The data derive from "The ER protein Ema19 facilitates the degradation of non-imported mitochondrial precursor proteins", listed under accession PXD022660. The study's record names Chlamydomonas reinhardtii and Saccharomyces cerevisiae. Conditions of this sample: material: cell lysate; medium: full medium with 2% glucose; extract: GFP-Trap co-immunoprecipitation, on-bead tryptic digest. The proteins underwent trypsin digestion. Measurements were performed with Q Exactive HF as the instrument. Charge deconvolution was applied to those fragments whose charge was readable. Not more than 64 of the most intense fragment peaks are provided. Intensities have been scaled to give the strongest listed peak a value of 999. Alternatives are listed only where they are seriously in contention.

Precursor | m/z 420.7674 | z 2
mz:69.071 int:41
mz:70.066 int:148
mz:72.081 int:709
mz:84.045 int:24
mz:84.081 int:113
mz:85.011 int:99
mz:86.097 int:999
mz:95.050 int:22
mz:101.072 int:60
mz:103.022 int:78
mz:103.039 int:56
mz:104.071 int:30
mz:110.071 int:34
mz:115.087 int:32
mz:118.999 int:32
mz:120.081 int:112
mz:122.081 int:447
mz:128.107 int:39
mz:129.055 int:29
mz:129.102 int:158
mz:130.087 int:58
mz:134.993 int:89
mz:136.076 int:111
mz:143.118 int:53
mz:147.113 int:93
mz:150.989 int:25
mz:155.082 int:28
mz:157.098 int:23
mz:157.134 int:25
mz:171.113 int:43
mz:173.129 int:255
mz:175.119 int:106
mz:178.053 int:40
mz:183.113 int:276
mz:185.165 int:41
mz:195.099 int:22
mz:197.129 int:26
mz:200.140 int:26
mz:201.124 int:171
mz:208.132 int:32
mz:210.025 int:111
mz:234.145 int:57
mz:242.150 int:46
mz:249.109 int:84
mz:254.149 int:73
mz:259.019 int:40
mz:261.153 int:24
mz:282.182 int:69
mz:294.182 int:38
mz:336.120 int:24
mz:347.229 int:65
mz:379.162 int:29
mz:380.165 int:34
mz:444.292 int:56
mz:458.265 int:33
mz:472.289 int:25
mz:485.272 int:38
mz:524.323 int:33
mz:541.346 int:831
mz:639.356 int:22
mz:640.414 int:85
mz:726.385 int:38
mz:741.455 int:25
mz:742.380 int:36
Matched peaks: [(175.119, "y1 +R"), (444.292, "y4 +GVI"), (541.346, "y5 +P"), (640.414, "y6 +V"), (741.455, "y7 +T"), (201.124, "b2 +VT"), (524.323, "y5-NH3"), (183.113, "b2-H2O"), (282.182, "b3-H2O"), (173.129, "a2"), (129.102, "internal-GV-CO"), (155.082, "internal-PG"), (157.098, "internal-GV"), (197.129, "internal-VP"), (254.149, "internal-VPG"), (70.066, "P immonium"), (72.081, "V immonium"), (86.097, "L/I immonium")]
ID: VTVPGVIR
Est. probability: 0.98
Modified residues: none
Molecular formula: C38H69N11O10
Calculated monoisotopic mass: 839.5229 Da
Precursor mass error: -3.1 ppm
Share of listed intensity explained: 61%
Cleavages seen: 5 of 7
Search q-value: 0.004
Protein: Ribosome-interacting GTPase 1 (RBG1, P39729)
Organism: Saccharomyces cerevisiae
Measured neutral mass: 839.520 Da
Residues the ladder does not order: G5-I7